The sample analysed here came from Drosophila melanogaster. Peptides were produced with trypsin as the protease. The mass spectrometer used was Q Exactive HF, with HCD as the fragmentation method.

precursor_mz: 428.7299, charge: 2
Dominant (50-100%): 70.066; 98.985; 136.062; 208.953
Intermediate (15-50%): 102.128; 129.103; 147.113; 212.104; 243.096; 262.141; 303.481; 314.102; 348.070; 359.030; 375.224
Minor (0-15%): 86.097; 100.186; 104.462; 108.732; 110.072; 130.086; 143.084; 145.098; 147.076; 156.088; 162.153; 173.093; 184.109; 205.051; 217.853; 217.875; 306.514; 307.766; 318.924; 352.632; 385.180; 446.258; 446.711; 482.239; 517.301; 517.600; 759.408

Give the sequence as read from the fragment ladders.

A precursor at m/z 428.7299 with charge 2+ means a neutral mass of 855.445 Da.

y series, read from the C-terminus, beginning at water plus a proton (19.018):
y1 147.113: +128.095 = K
y2 262.141: +115.028 = D
y3 375.224: +113.083 = L/I
y4 446.258: +71.034 = A
y5 517.301: +71.043 = A
y7 759.408: +242.107 = a gap consistent with E + L/I, or N + Q
What is left from the last y ion to MH+: 97.04 = P

In the b series, reading runs from the N-terminus and begins at a proton (1.007):
b2 212.104: +211.097 = a gap consistent with N + P
b ion 482.239: +270.135 = a gap consistent with N + R
From the last b ion to the whole peptide (MH+, less water): 356.20 = a stretch of undetermined residues

Across the two ladders, b 212.104 to the complement of y 759.408: 114.05 = N
Across the two ladders, b 212.104 to the complement of y 517.301: 128.05 = Q

The peptide PNQAAIDK is the match, with a theoretical mass of 855.445 Da. These steps cannot tell L from I.

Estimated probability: 99%
Interpreted peaks:
m/z 70.066: imm. P
m/z 86.097: imm. L/I
m/z 129.103: y1-H2O
m/z 130.086: y1-NH3
m/z 147.113: y1
m/z 184.109: a2
m/z 212.104: b2
m/z 262.141: y2
m/z 375.224: y3
m/z 446.258: y4
m/z 482.239: b5
m/z 517.301: y5
m/z 759.408: y7